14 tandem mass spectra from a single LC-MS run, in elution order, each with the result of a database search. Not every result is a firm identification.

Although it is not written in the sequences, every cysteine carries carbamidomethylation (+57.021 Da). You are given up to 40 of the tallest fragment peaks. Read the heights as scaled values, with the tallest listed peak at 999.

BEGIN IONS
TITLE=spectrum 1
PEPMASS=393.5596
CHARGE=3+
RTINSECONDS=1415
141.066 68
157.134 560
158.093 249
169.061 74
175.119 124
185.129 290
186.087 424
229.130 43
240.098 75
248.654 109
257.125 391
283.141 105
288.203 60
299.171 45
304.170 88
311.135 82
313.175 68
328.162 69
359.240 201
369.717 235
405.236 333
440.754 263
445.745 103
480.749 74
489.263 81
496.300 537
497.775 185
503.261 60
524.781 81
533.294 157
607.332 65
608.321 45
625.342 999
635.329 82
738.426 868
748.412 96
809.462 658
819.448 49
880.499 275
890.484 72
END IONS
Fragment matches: 175.119 = y1; 288.203 = y2; 359.240 = y3; 496.300 = y4; 248.654 = y4++; 625.342 = y5; 313.175 = y5++; 738.426 = y6; 369.717 = y6++; 809.462 = y7; 405.236 = y7++; 880.499 = y8; 440.754 = y8++; 497.775 = y9++; 533.294 = y10++; 185.129 = b2; 299.171 = b3; 158.093 = y1-NH3; 607.332 = y5-H2O; 608.321 = y5-NH3; 304.170 = y5-H2O++; 489.263 = y9-NH3++; 524.781 = y10-NH3++; 157.134 = a2; 186.087 = int AN; 257.125 = int ANA; 328.162 = int ANAA
Match: LANAAIEHALR
Est. probability: 0.99
Modifications: none
Formula: C51H87N17O15
Theoretical neutral mass: 1177.6568 Da
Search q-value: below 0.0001

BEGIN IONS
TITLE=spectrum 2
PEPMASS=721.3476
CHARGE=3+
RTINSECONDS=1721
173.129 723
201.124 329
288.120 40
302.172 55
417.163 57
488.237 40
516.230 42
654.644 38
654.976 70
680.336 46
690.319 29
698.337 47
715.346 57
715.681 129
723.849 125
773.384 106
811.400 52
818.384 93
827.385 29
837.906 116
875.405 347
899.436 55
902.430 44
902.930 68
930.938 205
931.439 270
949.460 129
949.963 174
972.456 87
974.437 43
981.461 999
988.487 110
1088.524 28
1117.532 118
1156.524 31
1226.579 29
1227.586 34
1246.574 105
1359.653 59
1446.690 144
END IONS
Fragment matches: 690.319 = y6; 818.384 = y8; 875.405 = y9; 988.487 = y10; 1117.532 = y11; 1246.574 = y12; 1359.653 = y13; 680.336 = y13++; 1446.690 = y14; 723.849 = y14++; 773.384 = y15++; 837.906 = y16++; 902.430 = y17++; 930.938 = y18++; 981.461 = y19++; 654.644 = y19+++; 201.124 = b2; 302.172 = b3; 488.237 = b5; 949.460 = y19-CH4SO++; 972.456 = y19-H2O++; 698.337 = b7-H2O; 173.129 = a2; 715.346 = precursor-H2O+++; 288.120 = int TGE; 417.163 = int TGEE; 654.976 = y19+++ isotope; 715.681 = precursor-H2O+++ isotope; 902.930 = y17++ isotope; 931.439 = y18++ isotope; 949.963 = y19-CH4SO++ isotope
Match: TVTGEEVSLEELGGAM[Oxidation]SHATK
Est. probability: 0.99
Modifications: oxidation on M16
Formula: C89H148N24O36S
Theoretical neutral mass: 2161.0209 Da
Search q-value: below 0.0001

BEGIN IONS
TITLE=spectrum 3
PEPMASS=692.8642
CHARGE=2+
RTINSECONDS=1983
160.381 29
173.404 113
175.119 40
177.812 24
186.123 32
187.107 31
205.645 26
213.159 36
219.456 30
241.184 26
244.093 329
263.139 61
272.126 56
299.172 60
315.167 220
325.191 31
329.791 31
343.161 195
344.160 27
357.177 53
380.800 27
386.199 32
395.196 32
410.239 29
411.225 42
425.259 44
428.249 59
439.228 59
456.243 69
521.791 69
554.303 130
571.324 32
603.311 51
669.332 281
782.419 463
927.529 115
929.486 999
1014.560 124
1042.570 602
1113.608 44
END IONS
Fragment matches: 175.119 = y1; 425.259 = y3; 554.303 = y4; 669.332 = y5; 782.419 = y6; 929.486 = y7; 1042.570 = y8; 521.791 = y8++; 571.324 = y9++; 244.093 = b3; 343.161 = b4; 456.243 = b5; 603.311 = b6; 315.167 = a4; 428.249 = a5; 213.159 = int VL; 272.126 = int GDV
Match: AGDVLFIDEIHR
Est. probability: 0.99
Modifications: none
Formula: C62H97N17O19
Theoretical neutral mass: 1383.7147 Da
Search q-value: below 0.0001

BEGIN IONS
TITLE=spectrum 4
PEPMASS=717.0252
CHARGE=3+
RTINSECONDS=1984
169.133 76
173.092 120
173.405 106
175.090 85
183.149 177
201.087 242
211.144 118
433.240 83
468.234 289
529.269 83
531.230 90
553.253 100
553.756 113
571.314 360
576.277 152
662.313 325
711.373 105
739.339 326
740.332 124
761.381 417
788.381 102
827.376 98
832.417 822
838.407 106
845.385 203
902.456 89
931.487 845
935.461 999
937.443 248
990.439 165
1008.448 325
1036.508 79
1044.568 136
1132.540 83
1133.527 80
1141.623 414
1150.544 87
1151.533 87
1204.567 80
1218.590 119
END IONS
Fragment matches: 433.240 = y4; 662.313 = y6; 761.381 = y7; 832.417 = y8; 931.487 = y9; 1044.568 = y10; 1141.623 = y11; 571.314 = y11++; 531.230 = b5; 845.385 = b9; 1008.448 = b10; 1218.590 = b12; 173.092 = y3-NH3++; 827.376 = b9-H2O; 990.439 = b10-H2O; 175.090 = a2; 183.149 = int PI-CO; 211.144 = int PI
Match: AMEQAGSLGYPIVAVNDANTK
Est. probability: 0.90
Modifications: none
Formula: C92H149N25O32S
Theoretical neutral mass: 2148.0521 Da
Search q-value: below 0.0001
Further peaks fit a co-eluting peptide: AELNTSLSLANTPVYSNNNK (3+), giving 201.087 = b2; 576.277 = y5; 739.339 = y6; 838.407 = y7; 935.461 = y8; 1036.508 = y9; 1150.544 = y10

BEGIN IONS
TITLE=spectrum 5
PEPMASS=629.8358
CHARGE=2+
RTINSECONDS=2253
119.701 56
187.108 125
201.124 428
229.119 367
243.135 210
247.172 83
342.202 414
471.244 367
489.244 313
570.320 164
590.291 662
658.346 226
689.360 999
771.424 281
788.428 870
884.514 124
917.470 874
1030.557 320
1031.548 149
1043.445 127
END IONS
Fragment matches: 489.244 = y5; 590.291 = y6; 689.360 = y7; 788.428 = y8; 917.470 = y9; 1030.557 = y10; 229.119 = b2; 342.202 = b3; 471.244 = b4; 570.320 = b5; 201.124 = a2; 243.135 = int LE
Match: DILEVVTGAGER
Est. probability: 0.99
Modifications: none
Formula: C53H91N15O20
Theoretical neutral mass: 1257.6565 Da
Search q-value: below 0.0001

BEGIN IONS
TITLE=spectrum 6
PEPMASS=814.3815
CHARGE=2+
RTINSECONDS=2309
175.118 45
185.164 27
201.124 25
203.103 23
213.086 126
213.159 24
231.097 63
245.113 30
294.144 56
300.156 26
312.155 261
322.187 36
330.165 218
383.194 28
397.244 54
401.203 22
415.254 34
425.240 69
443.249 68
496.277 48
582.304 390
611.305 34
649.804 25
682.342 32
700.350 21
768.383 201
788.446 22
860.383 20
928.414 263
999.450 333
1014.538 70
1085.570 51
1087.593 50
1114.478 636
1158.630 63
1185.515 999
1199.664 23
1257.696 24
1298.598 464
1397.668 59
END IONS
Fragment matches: 175.118 = y1; 322.187 = y2; 582.304 = y4; 768.383 = y5; 928.414 = y6; 999.450 = y7; 1114.478 = y8; 1185.515 = y9; 1298.598 = y10; 649.804 = y10++; 1397.668 = y11; 231.097 = b2; 330.165 = b3; 443.249 = b4; 700.350 = b7; 860.383 = b8; 213.086 = b2-H2O; 312.155 = b3-H2O; 425.240 = b4-H2O; 496.277 = b5-H2O; 611.305 = b6-H2O; 682.342 = b7-H2O; 203.103 = a2; 415.254 = a4; 185.164 = int VI-CO; 201.124 = int TV; 213.159 = int VI; 300.156 = int IAD
Match: ETVIADACWPYFR
Est. probability: 0.99
Modifications: only the fixed ones
Formula: C75H106N18O21S
Theoretical neutral mass: 1626.7501 Da
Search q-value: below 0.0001

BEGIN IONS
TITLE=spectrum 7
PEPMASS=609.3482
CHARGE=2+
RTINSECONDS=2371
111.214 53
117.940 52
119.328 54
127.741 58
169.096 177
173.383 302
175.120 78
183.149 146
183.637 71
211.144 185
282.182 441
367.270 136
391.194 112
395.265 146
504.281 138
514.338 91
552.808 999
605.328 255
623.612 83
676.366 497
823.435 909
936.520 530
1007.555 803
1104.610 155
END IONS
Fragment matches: 175.120 = y1; 391.194 = y3; 504.281 = y4; 605.328 = y5; 676.366 = y6; 823.435 = y7; 936.520 = y8; 1007.555 = y9; 1104.610 = y10; 552.808 = y10++; 211.144 = b2; 282.182 = b3; 395.265 = b4; 183.149 = a2; 367.270 = a4; 169.096 = int PA
Match: LPALFATISER
Est. probability: 0.99
Modifications: none
Formula: C56H92N14O16
Theoretical neutral mass: 1216.6816 Da
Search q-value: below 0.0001

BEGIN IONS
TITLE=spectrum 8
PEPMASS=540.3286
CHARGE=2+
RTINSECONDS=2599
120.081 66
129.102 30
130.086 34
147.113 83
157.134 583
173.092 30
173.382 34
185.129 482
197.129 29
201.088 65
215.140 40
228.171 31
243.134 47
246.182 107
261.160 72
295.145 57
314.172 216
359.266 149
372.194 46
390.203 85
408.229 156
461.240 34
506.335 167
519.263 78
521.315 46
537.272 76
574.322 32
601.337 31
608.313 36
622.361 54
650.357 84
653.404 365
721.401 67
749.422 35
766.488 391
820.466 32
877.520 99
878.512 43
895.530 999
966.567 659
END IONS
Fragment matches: 147.113 = y1; 246.182 = y2; 359.266 = y3; 506.335 = y4; 653.404 = y5; 766.488 = y6; 895.530 = y7; 966.567 = y8; 185.129 = b2; 314.172 = b3; 574.322 = b5; 129.102 = y1-H2O; 130.086 = y1-NH3; 228.171 = y2-H2O; 877.520 = y7-H2O; 878.512 = y7-NH3; 157.134 = a2; 173.092 = int AE-CO; 201.088 = int AE; 215.140 = int EL-CO; 243.134 = int EL; 261.160 = int LF; 295.145 = int FF; 372.194 = int ELF-H2O; 390.203 = int ELF; 408.229 = int LFF; 461.240 = int AELF; 521.315 = int LFFL; 537.272 = int ELFF; 120.081 = imm. F
Match: LAELFFLVK
Est. probability: 0.99
Modifications: none
Formula: C55H86N10O12
Theoretical neutral mass: 1078.6427 Da
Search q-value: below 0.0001

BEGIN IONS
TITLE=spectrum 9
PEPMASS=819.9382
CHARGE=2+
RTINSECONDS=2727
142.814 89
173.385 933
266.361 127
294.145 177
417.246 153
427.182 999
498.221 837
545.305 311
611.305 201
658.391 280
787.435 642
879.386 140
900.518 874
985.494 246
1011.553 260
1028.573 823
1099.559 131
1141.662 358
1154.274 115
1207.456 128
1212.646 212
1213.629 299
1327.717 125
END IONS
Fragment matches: 417.246 = y3; 545.305 = y4; 658.391 = y5; 787.435 = y6; 900.518 = y7; 1028.573 = y8; 1141.662 = y9; 1327.717 = y11; 427.182 = b4; 498.221 = b5; 611.305 = b6; 1011.553 = y8-NH3; 294.145 = b3-H2O
Match: [Gln->pyro-Glu]-QTVDALQLEIQELR
Est. probability: 0.99
Modifications: cyclisation to pyroglutamate on the N-terminus
Formula: C71H119N19O25
Theoretical neutral mass: 1637.8625 Da
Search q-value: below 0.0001

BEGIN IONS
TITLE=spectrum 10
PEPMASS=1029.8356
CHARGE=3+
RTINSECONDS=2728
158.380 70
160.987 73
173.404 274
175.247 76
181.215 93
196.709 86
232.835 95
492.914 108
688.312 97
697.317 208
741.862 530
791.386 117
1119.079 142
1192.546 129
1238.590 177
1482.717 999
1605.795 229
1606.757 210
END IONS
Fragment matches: 1238.590 = y10; 1482.717 = y12; 741.862 = y12++; 791.386 = y13++; 1119.079 = y19++; 697.317 = b12++; 1605.795 = b14; 688.312 = b12-H2O++
Match: M[Oxidation]VTNELM[Oxidation]GEKLDIVPFSEDVVEYLER
Est. probability: 0.60

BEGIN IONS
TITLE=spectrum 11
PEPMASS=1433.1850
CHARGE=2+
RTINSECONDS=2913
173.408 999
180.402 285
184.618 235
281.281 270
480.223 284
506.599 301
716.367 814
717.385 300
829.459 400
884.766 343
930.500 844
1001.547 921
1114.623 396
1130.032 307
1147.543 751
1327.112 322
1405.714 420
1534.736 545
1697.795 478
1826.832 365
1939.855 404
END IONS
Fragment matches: 716.367 = y7; 829.459 = y8; 930.500 = y9; 1001.547 = y10; 1114.623 = y11; 1534.736 = y14; 1697.795 = y15; 1826.832 = y16; 1147.543 = y21++
Match: ITEIDPADALEYECMLATINAEVGAR
Est. probability: 0.90
Modifications: only the fixed ones
Formula: C122H197N31O44S2
Theoretical neutral mass: 2864.3572 Da
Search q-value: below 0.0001

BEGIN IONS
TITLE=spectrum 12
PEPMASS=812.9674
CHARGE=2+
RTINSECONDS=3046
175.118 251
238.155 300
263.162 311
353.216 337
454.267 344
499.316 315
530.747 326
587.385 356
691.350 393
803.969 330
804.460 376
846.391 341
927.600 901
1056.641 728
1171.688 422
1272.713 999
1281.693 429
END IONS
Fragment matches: 175.118 = y1; 587.385 = y5; 927.600 = y9; 1056.641 = y10; 1171.688 = y11; 1272.713 = y12; 353.216 = b3; 454.267 = b4; 803.969 = precursor-H2O++; 804.460 = precursor-NH3++
Match: [Gln->pyro-Glu]-QKITDEIGGLLSLVR
Est. probability: 0.90
Modifications: cyclisation to pyroglutamate on the N-terminus
Formula: C72H125N19O23
Theoretical neutral mass: 1623.9196 Da
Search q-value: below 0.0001

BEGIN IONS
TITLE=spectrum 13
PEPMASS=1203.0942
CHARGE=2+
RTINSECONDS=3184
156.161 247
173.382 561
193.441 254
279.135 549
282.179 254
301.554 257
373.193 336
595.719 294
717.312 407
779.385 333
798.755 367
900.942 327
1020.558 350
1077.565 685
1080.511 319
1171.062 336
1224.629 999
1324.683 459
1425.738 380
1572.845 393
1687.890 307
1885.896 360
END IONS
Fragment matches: 779.385 = y7; 1077.565 = y11; 1224.629 = y12; 1885.896 = y18; 373.193 = b3
Match: VCLFAQDFTVFGGALGEVFAEK
Est. probability: 0.60

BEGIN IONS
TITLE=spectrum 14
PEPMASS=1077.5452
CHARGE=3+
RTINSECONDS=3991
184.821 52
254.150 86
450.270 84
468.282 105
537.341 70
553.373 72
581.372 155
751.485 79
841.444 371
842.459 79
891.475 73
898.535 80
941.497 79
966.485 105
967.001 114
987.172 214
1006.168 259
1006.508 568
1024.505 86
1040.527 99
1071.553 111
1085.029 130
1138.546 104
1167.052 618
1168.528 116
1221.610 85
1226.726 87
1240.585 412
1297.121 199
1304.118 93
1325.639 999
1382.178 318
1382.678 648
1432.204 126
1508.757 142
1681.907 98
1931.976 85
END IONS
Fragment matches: 1681.907 = y15; 841.444 = y15++; 1931.976 = y17; 966.485 = y17++; 1138.546 = y20++; 1167.052 = y21++; 1240.585 = y22++; 1297.121 = y23++; 1325.639 = y24++; 1382.178 = y25++; 1508.757 = y28++; 1006.168 = y28+++; 468.282 = b5; 581.372 = b6; 751.485 = b8; 898.535 = b9; 254.150 = b3-H2O; 450.270 = b5-H2O; 553.373 = a6; 1071.553 = precursor-H2O+++; 1006.508 = y28+++ isotope; 1382.678 = y25++ isotope
Match: LTGPVLGLFGNDDSYPGPDEVNRLDEVLTK
Est. probability: 0.90
Modifications: none
Formula: C143H224N36O49
Theoretical neutral mass: 3229.6143 Da
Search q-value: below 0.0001

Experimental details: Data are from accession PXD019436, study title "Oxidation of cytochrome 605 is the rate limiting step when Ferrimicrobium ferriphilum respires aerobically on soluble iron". Sample: Ferrimicrobium acidiphilum DSM 19497. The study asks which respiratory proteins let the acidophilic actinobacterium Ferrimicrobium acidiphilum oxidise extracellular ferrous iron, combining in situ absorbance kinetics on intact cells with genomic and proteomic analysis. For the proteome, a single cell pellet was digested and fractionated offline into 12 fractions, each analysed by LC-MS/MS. Sample conditions: strain: DSM 19497; material: cells. The proteins had been digested by trypsin. Recorded with HCD fragmentation (instrument: Orbitrap Fusion).